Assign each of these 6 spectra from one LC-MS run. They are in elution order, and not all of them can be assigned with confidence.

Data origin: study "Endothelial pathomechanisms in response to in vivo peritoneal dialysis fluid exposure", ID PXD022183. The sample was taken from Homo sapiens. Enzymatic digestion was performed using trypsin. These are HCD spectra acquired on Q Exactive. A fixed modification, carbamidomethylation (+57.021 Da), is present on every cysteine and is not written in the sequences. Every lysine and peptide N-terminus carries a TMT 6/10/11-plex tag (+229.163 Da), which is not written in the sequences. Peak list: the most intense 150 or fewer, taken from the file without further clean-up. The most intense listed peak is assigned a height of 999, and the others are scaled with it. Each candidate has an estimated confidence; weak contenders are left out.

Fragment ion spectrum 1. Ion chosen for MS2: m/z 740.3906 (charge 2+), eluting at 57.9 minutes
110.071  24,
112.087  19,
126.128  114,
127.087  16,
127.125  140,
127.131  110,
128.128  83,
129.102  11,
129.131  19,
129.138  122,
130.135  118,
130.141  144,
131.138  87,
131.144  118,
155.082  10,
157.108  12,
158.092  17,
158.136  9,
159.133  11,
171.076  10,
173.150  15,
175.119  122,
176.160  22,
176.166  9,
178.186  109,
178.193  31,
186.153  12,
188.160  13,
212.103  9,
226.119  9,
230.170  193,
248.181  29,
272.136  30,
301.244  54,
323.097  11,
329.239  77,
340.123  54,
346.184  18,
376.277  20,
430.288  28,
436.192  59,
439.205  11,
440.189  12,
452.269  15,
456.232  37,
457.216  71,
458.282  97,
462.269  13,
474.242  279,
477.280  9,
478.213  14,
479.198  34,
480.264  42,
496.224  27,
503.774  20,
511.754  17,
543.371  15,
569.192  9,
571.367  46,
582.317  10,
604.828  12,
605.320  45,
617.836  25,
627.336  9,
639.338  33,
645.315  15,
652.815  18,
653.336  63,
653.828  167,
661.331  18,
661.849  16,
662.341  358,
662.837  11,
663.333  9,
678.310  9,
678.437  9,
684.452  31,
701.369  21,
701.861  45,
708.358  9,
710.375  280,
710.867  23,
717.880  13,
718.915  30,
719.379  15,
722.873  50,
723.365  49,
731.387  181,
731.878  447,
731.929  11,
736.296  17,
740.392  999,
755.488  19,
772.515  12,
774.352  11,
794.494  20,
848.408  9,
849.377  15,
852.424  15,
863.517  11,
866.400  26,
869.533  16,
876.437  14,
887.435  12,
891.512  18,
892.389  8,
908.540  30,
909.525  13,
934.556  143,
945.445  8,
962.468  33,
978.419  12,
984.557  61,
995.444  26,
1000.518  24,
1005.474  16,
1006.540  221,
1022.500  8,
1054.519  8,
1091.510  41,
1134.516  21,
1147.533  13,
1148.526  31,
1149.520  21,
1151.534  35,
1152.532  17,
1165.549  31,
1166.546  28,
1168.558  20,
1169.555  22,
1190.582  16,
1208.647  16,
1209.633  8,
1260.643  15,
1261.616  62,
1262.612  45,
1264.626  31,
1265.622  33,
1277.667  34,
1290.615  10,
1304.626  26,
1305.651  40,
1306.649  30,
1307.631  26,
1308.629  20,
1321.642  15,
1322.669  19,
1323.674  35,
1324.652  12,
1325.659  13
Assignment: VEIIANDQGNR + a sodium ion in place of a proton (+21.982 Da) (site open), moderate, 70% / VEILANDQGNR plus a sodium ion in place of a proton (+21.982 Da), site not determined, very low, 20%
Mass alone cannot separate the I and L versions.
Observed mass: 1478.767 Da
Fragment ions for the first candidate:
112.087  immonium R-NH3
126.128  reporter
127.125  reporter
127.131  reporter
128.128  reporter
129.131  reporter
129.138  reporter
130.135  reporter
130.141  reporter
131.138  reporter
131.144  reporter
157.108  y1-H2O
158.092  y1-NH3
175.119  y1
230.170  intact tag
272.136  y2-NH3
301.244  a1
323.097  AND(na) internal
329.239  b1
346.184  y3
430.288  a2
456.232  y4-H2O
457.216  y4-NH3
458.282  b2
474.242  y4
511.754  y9(2+)
543.371  a3
571.367  b3
684.452  b4
731.387  precursor-H2O(2+)
731.878  precursor-NH3(2+)
740.392  precursor(2+)
755.488  b5
869.533  b6
892.389  y8-NH3
1005.474  y9-NH3
1006.540  b7
1022.500  y9
1134.516  y10-NH3
1151.534  y10
1152.532  y10 isotope

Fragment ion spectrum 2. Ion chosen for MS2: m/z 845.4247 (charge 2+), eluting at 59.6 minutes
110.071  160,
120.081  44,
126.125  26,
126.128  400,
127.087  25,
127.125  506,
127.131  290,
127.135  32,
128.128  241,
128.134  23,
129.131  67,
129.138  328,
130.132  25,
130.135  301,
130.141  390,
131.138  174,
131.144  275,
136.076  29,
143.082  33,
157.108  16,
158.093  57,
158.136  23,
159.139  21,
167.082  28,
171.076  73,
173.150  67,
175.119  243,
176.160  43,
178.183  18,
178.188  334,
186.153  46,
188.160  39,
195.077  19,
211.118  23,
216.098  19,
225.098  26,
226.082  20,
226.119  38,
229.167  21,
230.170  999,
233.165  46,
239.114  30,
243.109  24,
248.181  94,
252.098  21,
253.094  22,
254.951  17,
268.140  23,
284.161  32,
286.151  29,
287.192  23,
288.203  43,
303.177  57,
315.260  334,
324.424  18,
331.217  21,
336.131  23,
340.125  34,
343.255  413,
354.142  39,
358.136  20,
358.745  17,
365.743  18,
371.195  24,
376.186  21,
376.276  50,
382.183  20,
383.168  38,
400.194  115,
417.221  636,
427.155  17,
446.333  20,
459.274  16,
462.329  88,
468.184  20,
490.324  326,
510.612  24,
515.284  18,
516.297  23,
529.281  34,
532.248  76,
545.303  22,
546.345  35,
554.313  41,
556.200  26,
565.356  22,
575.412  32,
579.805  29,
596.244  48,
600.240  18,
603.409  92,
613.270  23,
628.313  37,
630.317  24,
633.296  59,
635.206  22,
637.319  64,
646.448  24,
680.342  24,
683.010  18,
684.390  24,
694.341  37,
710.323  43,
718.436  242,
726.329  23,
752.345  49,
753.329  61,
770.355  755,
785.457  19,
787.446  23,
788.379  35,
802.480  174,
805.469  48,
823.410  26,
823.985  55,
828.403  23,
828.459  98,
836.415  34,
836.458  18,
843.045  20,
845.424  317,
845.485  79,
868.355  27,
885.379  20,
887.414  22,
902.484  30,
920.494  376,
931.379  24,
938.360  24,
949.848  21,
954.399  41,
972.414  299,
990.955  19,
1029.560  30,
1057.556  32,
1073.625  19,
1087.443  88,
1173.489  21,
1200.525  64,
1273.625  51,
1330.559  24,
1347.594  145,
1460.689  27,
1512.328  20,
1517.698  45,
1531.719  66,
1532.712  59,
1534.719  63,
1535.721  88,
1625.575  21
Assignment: IFIDSDHTDNQR, very high, 99%
Mass error: +1.6 ppm
Observed mass: 1688.835 Da
Fragment ions:
110.071  immonium H
120.081  immonium F
126.125  reporter
126.128  reporter
127.125  reporter
127.131  reporter
127.135  reporter
128.128  reporter
128.134  reporter
129.131  reporter
129.138  reporter
130.132  reporter
130.135  reporter
130.141  reporter
131.138  reporter
131.144  reporter
157.108  y1-H2O
158.093  y1-NH3
175.119  y1
211.118  HT-CO internal
225.098  DH-CO internal
230.170  intact tag
239.114  HT internal
243.109  NQ internal
253.094  DH internal
286.151  y2-NH3
303.177  y2
315.260  a1
336.131  DHT-H2O internal
340.125  SDH internal
343.255  b1
354.142  DHT internal
358.136  DNQ internal
376.186  FID internal
400.194  y3-NH3
417.221  y3
462.329  a2
468.184  HTDN internal
490.324  b2
529.281  b7(2+)
532.248  y4
575.412  a3
579.805  b8(2+)
603.409  b3
628.313  b9-H2O(2+)
633.296  y5
637.319  b9(2+)
694.341  b10(2+)
718.436  b4
752.345  y6-H2O
753.329  y6-NH3
770.355  y6
805.469  b5
836.415  precursor-H2O(2+)
845.424  precursor(2+)
868.355  y7-NH3
885.379  y7
902.484  b6-H2O
920.494  b6
954.399  y8-H2O
972.414  y8
1029.560  a7
1057.556  b7
1087.443  y9
1200.525  y10
1273.625  b9
1330.559  y11-NH3
1347.594  y11

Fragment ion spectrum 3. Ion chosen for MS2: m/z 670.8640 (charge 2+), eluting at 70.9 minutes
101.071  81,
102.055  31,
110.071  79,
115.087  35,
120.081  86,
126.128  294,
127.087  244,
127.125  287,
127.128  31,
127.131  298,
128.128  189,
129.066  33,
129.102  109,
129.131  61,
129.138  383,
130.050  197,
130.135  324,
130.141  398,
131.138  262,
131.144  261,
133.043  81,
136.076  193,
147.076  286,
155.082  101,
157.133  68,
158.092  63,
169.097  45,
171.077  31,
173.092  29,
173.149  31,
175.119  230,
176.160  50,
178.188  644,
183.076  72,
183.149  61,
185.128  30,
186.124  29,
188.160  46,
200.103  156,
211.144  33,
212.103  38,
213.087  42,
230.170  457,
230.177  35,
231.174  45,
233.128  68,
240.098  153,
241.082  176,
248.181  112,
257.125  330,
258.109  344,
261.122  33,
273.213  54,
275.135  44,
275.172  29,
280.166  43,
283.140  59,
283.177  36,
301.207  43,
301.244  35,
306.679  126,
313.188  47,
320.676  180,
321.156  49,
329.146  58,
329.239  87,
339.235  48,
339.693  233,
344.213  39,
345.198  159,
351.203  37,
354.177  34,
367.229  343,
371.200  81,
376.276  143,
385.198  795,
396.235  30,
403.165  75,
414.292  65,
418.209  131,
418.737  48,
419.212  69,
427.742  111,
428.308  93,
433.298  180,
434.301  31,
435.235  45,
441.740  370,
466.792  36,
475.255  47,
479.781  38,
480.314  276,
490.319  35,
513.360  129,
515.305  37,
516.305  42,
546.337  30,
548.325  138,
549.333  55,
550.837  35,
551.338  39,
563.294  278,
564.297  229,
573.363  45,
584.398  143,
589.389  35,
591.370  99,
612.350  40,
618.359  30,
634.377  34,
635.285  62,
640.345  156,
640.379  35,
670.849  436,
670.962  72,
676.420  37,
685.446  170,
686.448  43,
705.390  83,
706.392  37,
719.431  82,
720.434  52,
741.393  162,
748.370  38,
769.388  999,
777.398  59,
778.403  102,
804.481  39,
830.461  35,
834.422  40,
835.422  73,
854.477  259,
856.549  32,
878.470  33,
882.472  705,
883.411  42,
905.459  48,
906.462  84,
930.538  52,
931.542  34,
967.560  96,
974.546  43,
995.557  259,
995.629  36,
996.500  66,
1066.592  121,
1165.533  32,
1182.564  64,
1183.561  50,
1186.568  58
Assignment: HLCELLAQQ, very high, 99%
Mass error: +1.0 ppm
Observed mass: 1339.713 Da
Fragment ions:
101.071  immonium Q
102.055  immonium E
110.071  immonium H
126.128  reporter
127.125  reporter
127.128  reporter
127.131  reporter
128.128  reporter
129.066  y1-H2O
129.131  reporter
129.138  reporter
130.135  reporter
130.141  reporter
131.138  reporter
131.144  reporter
133.043  immonium C(cam)
147.076  y1
230.170  intact tag
231.174  intact tag isotope
257.125  y2-H2O
258.109  y2-NH3
275.135  y2
313.188  LAQ internal
329.146  y3-NH3
339.235  a1
367.229  b1
385.198  b4(2+)
403.165  LCE internal
441.740  b5(2+)
480.314  b2
612.350  a3
640.345  b3
741.393  a4
769.388  b4
854.477  a5
882.472  b5
967.560  a6
995.557  b6
1066.592  b7

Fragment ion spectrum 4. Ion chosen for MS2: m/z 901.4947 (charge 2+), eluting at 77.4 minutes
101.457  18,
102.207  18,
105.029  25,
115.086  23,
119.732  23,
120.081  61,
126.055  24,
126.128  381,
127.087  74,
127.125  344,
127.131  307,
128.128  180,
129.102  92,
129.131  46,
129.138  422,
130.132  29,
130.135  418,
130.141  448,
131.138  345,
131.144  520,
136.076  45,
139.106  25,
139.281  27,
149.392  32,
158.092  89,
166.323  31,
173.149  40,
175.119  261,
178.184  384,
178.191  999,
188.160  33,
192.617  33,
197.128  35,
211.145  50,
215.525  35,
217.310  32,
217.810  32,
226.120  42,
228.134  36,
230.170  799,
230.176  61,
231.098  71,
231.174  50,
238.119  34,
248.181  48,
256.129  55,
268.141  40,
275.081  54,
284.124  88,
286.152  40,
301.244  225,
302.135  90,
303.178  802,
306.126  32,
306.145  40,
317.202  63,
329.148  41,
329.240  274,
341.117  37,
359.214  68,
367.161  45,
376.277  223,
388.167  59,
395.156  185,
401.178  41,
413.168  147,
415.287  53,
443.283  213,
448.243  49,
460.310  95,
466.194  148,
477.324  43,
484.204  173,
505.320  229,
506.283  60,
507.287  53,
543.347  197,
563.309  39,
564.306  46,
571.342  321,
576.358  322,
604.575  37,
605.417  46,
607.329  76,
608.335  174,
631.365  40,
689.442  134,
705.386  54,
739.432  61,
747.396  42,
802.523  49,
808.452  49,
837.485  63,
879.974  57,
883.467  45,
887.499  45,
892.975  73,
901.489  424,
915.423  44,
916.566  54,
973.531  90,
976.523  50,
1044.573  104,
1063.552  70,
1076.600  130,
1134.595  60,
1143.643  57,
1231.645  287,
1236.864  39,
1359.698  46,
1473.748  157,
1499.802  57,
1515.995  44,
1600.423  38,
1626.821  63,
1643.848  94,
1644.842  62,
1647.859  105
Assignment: VNQPASFAVQLN(deam)GAR, very high, 99%
Mass error: +3.5 ppm
Observed mass: 1800.975 Da
Fragment ions:
120.081  immonium F
126.128  reporter
127.125  reporter
127.131  reporter
128.128  reporter
129.131  reporter
129.138  reporter
130.132  reporter
130.135  reporter
130.141  reporter
131.138  reporter
131.144  reporter
158.092  y1-NH3
175.119  y1
230.170  intact tag
231.174  intact tag isotope
238.119  PAS-H2O internal
256.129  PAS internal
286.152  y3-NH3
301.244  a1
303.178  y3
306.145  ASF internal
329.240  b1
401.178  y4-NH3
415.287  a2
443.283  b2
543.347  a3
571.342  b3
607.329  y12-H2O(2+)
739.432  b5
808.452  b6-H2O
892.975  precursor-NH3(2+)
901.489  precursor(2+)
973.531  b7
976.523  y9
1044.573  b8
1063.552  y10
1134.595  y11
1143.643  b9
1231.645  y12
1359.698  y13
1473.748  y14
1499.802  b12

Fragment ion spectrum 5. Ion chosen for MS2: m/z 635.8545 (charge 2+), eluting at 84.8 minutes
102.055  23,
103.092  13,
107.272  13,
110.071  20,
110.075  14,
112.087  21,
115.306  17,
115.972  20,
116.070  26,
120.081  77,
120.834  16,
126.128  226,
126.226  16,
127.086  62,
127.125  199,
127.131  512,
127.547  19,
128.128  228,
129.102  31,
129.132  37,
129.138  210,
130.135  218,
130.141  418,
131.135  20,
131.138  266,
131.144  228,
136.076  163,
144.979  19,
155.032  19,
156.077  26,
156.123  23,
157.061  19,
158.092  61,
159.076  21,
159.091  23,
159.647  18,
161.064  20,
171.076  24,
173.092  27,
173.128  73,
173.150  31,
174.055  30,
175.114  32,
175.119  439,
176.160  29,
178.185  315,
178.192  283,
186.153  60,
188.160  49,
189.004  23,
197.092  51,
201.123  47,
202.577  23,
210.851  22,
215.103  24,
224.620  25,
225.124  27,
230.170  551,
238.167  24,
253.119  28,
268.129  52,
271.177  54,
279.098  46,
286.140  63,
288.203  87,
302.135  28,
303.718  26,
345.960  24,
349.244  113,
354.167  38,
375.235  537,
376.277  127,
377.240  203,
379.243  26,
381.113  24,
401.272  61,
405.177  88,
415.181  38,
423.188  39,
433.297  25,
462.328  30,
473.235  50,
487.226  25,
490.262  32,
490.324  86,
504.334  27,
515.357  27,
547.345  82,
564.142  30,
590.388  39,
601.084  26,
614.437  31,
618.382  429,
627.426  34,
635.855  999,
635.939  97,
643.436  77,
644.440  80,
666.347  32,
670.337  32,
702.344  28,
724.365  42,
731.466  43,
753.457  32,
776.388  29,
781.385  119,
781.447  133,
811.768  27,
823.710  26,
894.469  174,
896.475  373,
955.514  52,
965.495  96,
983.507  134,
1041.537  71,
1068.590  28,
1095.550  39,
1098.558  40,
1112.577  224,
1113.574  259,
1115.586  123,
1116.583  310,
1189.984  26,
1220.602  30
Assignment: FLGAYDSIR, very high, 99%
Mass error: +1.9 ppm
Observed mass: 1269.694 Da
Fragment ions:
112.087  immonium R-NH3
120.081  immonium F
126.128  reporter
127.125  reporter
127.131  reporter
128.128  reporter
129.132  reporter
129.138  reporter
130.135  reporter
130.141  reporter
131.135  reporter
131.138  reporter
131.144  reporter
136.076  immonium Y
158.092  y1-NH3
173.128  SI-CO internal
175.119  y1
201.123  SI internal
230.170  intact tag
271.177  y2-NH3
279.098  YD internal
288.203  y2
349.244  a1
375.235  y3
377.240  b1
462.328  a2
473.235  y4-NH3
490.262  y4
490.324  b2
547.345  b3
590.388  a4
618.382  b4
635.855  precursor(2+)
724.365  y6
781.385  y7
781.447  b5
894.469  y8
896.475  b6
955.514  a7
965.495  b7-H2O
983.507  b7

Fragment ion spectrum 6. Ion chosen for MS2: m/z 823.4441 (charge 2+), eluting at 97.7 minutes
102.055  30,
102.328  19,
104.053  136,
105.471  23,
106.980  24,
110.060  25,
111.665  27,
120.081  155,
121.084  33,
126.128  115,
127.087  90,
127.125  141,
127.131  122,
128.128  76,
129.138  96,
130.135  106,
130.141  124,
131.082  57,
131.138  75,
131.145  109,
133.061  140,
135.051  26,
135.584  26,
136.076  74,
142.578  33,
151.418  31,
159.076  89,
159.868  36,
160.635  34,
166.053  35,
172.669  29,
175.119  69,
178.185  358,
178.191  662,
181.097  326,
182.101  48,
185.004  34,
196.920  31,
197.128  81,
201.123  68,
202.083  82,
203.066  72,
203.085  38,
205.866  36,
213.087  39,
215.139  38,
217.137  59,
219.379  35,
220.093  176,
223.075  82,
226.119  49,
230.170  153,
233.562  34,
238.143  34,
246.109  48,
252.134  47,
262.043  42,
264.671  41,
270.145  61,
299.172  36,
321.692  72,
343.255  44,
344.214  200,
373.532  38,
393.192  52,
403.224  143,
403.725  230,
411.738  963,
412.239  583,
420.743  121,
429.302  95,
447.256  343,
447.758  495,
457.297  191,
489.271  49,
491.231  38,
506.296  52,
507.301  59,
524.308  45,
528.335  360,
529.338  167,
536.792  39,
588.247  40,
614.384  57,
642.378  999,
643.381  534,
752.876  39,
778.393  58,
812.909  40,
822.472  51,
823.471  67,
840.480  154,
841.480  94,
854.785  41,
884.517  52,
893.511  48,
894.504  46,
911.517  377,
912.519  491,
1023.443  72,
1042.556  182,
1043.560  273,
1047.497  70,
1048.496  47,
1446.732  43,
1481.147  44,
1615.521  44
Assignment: NIANPTAMLLSASN, very high, 99%
Mass error: +1.7 ppm
Observed mass: 1644.874 Da
Fragment ions:
104.053  immonium M
126.128  reporter
127.125  reporter
127.131  reporter
128.128  reporter
129.138  reporter
130.135  reporter
130.141  reporter
131.138  reporter
131.145  reporter
133.061  y1
202.083  y2-H2O
203.066  y2-NH3
220.093  y2
230.170  intact tag
246.109  SAS internal
252.134  PTA-H2O internal
270.145  PTA internal
299.172  IAN internal
344.214  b1
429.302  a2
457.297  b2
528.335  b3
529.338  b3 isotope
614.384  a4
642.378  b4
643.381  b4 isotope
840.480  b6
841.480  b6 isotope
893.511  b7-H2O
911.517  b7
1042.556  b8